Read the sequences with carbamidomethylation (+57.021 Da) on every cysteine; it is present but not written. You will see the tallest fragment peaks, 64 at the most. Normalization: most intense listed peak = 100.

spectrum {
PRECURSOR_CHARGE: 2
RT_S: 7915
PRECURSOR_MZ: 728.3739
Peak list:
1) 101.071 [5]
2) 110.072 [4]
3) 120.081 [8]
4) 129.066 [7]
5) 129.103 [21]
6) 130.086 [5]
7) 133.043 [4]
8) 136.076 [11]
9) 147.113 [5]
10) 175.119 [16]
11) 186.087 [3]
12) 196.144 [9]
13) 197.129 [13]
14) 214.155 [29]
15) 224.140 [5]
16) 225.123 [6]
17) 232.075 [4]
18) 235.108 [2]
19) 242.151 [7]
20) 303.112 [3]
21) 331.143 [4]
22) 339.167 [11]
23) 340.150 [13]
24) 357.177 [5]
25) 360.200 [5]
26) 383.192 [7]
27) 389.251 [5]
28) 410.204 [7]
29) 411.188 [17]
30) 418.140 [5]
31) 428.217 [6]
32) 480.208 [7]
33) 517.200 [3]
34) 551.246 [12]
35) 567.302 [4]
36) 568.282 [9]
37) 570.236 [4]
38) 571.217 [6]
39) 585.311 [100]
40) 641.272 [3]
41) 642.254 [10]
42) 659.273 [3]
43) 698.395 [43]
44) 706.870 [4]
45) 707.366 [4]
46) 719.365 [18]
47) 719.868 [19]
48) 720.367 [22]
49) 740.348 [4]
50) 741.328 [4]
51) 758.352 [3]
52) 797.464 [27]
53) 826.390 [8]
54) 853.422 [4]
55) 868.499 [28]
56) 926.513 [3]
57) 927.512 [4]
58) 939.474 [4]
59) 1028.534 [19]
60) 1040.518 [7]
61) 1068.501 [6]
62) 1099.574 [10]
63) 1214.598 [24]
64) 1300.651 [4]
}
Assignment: QIDACAVIPQGQR
Probability correct: 0.99
PTMs: only the fixed ones
Elemental formula: C60H102N20O20S
Theoretical neutral mass: 1454.7300 Da
Share of listed intensity explained: 75%
Bonds covered: 9 of 12
Source protein: Serine protease FAM111A (FAM111A, Q96PZ2)
Precursor neutral mass: 1454.733 Da
Residues whose order the peaks leave open: Q1-I2, P9-Q10, G11-Q12
Matched peaks:
* 101.071 = a1
* 133.043 = imm(C(cam))
* 175.119 = y1
* 186.087 = internal QG
* 214.155 = a2
* 224.140 = b2-H2O
* 225.123 = b2-NH3
* 232.075 = internal AC
* 242.151 = b2
* 303.112 = internal ACA
* 331.143 = internal CAV
* 339.167 = b3-H2O
* 340.150 = b3-NH3
* 357.177 = b3
* 360.200 = y3
* 410.204 = b4-H2O
* 411.188 = b4-NH3
* 418.140 = internal DACA
* 428.217 = b4
* 568.282 = y5-NH3
* 570.236 = b5-H2O
* 571.217 = b5-NH3
* 585.311 = y5
* 641.272 = b6-H2O
* 642.254 = b6-NH3
* 698.395 = y6
* 719.365 = prec-H2O^2+
* 719.868 = prec-NH3^2+
* 720.367 = prec-NH3^2+ iso1
* 740.348 = b7-H2O
* 741.328 = b7-NH3
* 758.352 = b7
* 797.464 = y7
* 853.422 = b8-H2O
* 868.499 = y8
* 1028.534 = y9
* 1099.574 = y10
* 1214.598 = y11

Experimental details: Biological source: Homo sapiens. Sample details: material: cell line; strain: PEO1. Peptides were generated by digestion with trypsin. The fragments were produced by HCD.